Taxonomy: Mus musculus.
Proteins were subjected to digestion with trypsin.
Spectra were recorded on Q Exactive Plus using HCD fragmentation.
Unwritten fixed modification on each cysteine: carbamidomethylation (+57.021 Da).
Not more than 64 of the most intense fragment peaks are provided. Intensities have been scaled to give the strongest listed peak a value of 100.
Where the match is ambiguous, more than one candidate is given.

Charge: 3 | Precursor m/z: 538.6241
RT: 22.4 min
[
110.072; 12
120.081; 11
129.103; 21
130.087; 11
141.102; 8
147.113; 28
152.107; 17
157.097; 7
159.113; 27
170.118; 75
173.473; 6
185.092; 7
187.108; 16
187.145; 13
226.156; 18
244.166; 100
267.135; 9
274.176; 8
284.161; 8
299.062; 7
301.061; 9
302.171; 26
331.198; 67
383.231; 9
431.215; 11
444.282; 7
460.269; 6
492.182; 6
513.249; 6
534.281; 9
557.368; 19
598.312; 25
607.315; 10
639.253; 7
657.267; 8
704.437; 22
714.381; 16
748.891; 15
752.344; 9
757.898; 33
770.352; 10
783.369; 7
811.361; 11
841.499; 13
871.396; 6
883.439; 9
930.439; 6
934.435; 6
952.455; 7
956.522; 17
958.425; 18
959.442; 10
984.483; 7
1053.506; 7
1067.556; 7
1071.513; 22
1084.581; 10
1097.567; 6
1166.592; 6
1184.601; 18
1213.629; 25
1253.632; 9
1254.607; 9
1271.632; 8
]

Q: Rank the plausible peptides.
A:
#1 VSK(+86.04)EQDHFLISPK: 0.90

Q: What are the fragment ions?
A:
- 110.07: immonium H
- 120.08: immonium F
- 129.10: y1-H2O
- 130.09: y1-NH3
- 147.11: y1
- 157.10: y3-H2O^2
- 159.11: a2
- 185.09: internal SP
- 187.11: b2
- 226.16: y2-H2O
- 244.17: y2
- 274.18: internal SK(+86.04)-CO
- 284.16: internal SK(+86.04)-H2O
- 302.17: internal SK(+86.04)
- 331.20: y3
- 383.23: b3-H2O
- 431.22: internal SK(+86.04)E
- 444.28: y4
- 513.25: internal DHFL
- 534.28: y9-NH3^2
- 557.37: y5
- 598.31: y10-H2O^2
- 607.32: y10^2
- 704.44: y6
- 714.38: y11^2
- 748.89: y12-H2O^2
- 757.90: y12^2
- 841.50: y7
- 956.52: y8
- 1067.56: y9-NH3
- 1084.58: y9
- 1213.63: y10

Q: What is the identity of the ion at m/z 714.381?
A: The ion at m/z 714.381 is y11^2, corresponding to the last 11 residues (KEQDHFLISPK), charge 2+.

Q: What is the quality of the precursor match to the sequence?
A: The calculated m/z equals 538.6226; accordingly, the error equals +2.7 ppm.